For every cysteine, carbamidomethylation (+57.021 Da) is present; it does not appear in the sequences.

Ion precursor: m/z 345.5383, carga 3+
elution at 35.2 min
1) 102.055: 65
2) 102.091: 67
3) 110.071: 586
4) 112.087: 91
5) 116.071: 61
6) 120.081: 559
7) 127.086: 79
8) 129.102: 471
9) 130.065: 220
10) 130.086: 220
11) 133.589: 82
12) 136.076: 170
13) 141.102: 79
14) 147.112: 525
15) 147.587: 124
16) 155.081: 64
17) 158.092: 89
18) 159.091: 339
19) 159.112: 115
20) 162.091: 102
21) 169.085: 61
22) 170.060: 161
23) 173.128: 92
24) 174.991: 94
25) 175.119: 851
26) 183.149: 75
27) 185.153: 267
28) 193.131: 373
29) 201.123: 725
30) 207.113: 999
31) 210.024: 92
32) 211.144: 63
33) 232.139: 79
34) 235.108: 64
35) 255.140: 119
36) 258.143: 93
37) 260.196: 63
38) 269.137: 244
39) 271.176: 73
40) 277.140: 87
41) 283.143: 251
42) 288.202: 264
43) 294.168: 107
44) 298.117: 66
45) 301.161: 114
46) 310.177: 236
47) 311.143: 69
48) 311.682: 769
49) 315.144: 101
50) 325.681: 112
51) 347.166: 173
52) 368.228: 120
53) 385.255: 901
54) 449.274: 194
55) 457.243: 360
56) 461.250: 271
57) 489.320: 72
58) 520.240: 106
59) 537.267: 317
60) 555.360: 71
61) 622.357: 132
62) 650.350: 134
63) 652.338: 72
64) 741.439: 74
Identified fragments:
  110.071 H immonium
  112.087 R-NH3 immonium
  147.587 b2^2
  158.092 y1-NH3
  159.091 W immonium
  175.119 y1
  193.131 y3^2
  269.137 b4^2
  271.176 y2-NH3
  277.140 b2-NH3
  288.202 y2
  294.168 b2
  325.681 b5^2
  368.228 y3-NH3
  385.255 y3
  449.274 y7^2
  520.240 b4-NH3
  537.267 b4
  555.360 y5
  622.357 a5
  650.350 b5
  741.439 y6
What it could be:
1. HRWGLPLR (prob. 0.99)
Modified residues: none; Elemental formula: C48H75N17O9; Calculated mass: 1033.5934 Da; Mass error: -0.3 ppm; Matched intensity: 39%; Bond coverage: 7 of 7; Precursor neutral mass: 1033.593 Da; Residues the ladder does not order: none

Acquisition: Sample species: Homo sapiens. Recorded for this sample: material: ejaculated spermatozoa. enzyme=trypsin. Spectra were acquired by HCD fragmentation.